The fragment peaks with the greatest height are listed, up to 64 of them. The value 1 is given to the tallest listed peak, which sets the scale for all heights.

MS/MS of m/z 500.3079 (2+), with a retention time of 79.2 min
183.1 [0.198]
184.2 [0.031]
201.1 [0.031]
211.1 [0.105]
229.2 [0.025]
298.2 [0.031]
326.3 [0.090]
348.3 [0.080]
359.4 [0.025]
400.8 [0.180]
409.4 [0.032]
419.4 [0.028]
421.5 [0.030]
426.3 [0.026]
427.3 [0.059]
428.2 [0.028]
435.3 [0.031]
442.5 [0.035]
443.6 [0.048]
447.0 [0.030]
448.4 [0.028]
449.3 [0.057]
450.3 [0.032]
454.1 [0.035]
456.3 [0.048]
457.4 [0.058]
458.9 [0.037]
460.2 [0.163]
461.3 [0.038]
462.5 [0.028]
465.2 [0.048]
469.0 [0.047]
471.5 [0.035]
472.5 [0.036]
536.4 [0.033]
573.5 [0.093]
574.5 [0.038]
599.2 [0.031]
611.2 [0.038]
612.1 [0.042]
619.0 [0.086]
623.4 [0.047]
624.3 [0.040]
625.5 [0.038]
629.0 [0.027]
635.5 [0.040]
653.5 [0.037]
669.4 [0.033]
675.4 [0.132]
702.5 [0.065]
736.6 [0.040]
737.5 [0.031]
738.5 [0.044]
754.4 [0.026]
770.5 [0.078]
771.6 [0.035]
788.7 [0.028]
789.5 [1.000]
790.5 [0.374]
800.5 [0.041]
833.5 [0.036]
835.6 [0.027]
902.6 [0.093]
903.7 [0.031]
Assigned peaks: 359.4 y3; 460.2 y4; 573.5 y5; 702.5 y6; 789.5 y7; 902.6 y8; 211.1 b2; 298.2 b3; 427.3 b4; 754.4 b7; 229.2 y2-17; 409.4 b4-18; 623.4 b6-18; 736.6 b7-18; 835.6 b8-18; 183.1 a2; 461.3 y4 isotope; 574.5 y5 isotope; 790.5 y7 isotope; 903.7 y8 isotope
Hits:
1. PISEITIVK, 99%
Error: +0.0 ppm; Bond coverage: 7 of 8; Protein match: P110 membrane protein (p110, Q600G1); Protein positions: 833-841; Order not fixed by the main ion series: V8-K9

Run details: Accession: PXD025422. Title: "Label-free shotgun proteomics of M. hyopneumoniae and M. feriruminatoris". The study's record names Mesomycoplasma hyopneumoniae 232 and Mycoplasma feriruminatoris. The protein sample was treated with trypsin for digestion. Acquisition: CID on LTQ Orbitrap Velos. Low-resolution MS/MS; allow 0.5 m/z on fragment masses.